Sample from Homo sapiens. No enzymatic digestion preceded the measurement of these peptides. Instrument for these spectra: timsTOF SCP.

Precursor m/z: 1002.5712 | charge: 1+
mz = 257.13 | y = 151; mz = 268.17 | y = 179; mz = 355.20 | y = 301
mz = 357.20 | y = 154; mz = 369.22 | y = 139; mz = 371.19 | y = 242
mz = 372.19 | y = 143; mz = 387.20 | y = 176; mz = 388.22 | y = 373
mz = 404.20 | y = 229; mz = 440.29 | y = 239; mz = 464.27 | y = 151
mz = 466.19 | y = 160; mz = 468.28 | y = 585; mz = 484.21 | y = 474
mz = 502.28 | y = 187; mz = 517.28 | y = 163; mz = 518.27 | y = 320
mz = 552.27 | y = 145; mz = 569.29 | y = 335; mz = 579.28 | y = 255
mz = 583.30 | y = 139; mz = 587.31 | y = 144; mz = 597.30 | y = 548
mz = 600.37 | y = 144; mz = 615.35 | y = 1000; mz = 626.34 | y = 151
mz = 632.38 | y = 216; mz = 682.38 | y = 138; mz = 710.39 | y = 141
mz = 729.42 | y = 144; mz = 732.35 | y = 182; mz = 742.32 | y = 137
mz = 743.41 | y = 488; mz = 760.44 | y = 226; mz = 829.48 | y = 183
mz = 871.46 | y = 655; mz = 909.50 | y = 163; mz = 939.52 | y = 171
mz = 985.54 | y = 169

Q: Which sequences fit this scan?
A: SPVALFQQL (confident, 99%)

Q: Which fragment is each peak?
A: internal PVA at 268.17, b4 at 355.20, y3 at 388.22, a5 at 440.29, b5 at 468.28, y4-H2O at 517.28, b6 at 615.35, b7 at 743.41, b8 at 871.46, prec-NH3 at 985.54

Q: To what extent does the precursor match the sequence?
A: Against the calculated m/z of 1002.5619, the error is +9.3 ppm.

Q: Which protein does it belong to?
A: GDH/6PGL endoplasmic bifunctional protein (H6PD, O95479), residues 594 to 602.

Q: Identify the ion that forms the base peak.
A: The ion b6 accounts for m/z 615.35: the first 6 residues (SPVALF), charge 1+.

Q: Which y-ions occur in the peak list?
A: y3.